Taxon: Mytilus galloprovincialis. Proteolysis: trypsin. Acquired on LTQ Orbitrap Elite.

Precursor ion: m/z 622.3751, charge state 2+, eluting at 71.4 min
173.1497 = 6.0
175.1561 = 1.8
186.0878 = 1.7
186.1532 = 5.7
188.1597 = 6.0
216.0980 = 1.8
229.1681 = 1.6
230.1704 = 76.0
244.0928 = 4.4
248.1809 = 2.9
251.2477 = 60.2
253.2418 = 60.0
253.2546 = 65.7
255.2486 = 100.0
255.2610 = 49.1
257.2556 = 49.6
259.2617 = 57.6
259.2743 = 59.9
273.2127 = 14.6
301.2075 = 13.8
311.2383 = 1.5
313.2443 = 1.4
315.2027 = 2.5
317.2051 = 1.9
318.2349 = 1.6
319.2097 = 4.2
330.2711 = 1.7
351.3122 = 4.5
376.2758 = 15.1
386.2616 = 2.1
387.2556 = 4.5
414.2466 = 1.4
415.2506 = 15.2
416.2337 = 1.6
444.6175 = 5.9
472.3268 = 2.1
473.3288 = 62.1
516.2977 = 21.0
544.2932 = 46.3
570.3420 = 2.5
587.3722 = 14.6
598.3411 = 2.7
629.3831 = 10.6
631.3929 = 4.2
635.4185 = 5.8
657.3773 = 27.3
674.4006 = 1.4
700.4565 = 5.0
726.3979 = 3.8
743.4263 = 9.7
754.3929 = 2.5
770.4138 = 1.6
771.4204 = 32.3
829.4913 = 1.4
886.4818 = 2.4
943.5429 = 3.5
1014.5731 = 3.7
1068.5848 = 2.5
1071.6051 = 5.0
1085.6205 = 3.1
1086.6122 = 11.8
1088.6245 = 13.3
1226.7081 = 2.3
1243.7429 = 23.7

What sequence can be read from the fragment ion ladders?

Precursor m/z = 622.3751, charge = 2+, neutral mass = 1242.736 Da.

Start at 19.018 (water plus a proton) and follow the y series from the C-terminus:
y1 376.2758: +357.2580 = K(+229.16)
y2 473.3288: +97.0530 = P
y3 587.3722: +114.0434 = N
y4 700.4565: +113.0843 = L/I
y5 829.4913: +129.0348 = E
y6 943.5429: +114.0516 = N
Between the last y ion and the whole peptide (MH+): 300.20 = A with the terminal +229.16

We read the b series from the N-terminus, starting from a proton (1.007):
b1 301.2075: +300.2002 = A with the terminal +229.16
b2 415.2506: +114.0431 = N
b3 544.2932: +129.0426 = E
b4 657.3773: +113.0841 = L/I
b5 771.4204: +114.0431 = N
Step from the last b ion to MH+ less water: 454.31 = tentatively K(+229.16) + P, order unknown

The matching sequence is (tmt)-ANELNPK(tmt), which has a calculated mass of 1242.734 Da. The steps do not tell L from I, so the letters chosen there are not shown by the ladders.

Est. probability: 99%
Assigned peaks: intact tag (230.1704), a1 (273.2127), b1 (301.2075), y1 (376.2758), a2 (387.2556), b2 (415.2506), y2 (473.3288), a3 (516.2977), b3 (544.2932), y3-NH3 (570.3420), y3 (587.3722), a4 (629.3831), b4 (657.3773), y4 (700.4565), a5 (743.4263), b5-NH3 (754.3929), b5 (771.4204), y5 (829.4913), y6 (943.5429), parent (1243.7429)